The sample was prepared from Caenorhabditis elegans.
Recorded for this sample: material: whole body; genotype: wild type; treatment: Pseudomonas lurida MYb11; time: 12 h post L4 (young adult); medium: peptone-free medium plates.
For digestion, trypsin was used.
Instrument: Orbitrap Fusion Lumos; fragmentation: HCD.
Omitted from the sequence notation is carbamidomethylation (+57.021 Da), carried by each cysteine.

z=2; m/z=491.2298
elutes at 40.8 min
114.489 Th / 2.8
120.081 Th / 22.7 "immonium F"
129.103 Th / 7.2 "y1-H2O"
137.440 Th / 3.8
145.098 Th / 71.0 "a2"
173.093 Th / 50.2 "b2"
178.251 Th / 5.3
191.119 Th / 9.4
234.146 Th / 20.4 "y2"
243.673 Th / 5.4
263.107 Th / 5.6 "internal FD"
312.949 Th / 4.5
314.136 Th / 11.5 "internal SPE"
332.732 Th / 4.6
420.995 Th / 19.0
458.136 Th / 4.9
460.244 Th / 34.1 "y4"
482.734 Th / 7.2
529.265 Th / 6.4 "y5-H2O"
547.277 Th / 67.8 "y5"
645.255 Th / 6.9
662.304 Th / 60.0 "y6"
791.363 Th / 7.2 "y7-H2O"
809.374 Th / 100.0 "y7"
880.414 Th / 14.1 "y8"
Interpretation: TAFDSPESK
Match probability: 99%
PTMs: none
Formula: C42H64N10O17
Calculated monoisotopic mass: 980.4451 Da
Error: -0.0 ppm
Explained intensity: 87%
Cleavages seen: 6 of 8
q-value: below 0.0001
Protein match: Inositol monophosphatase ttx-7 (ttx-7, Q19420)
Location: 30-38
Measured neutral mass: 980.445 Da
Residues whose order the peaks leave open: P6-E7, S8-K9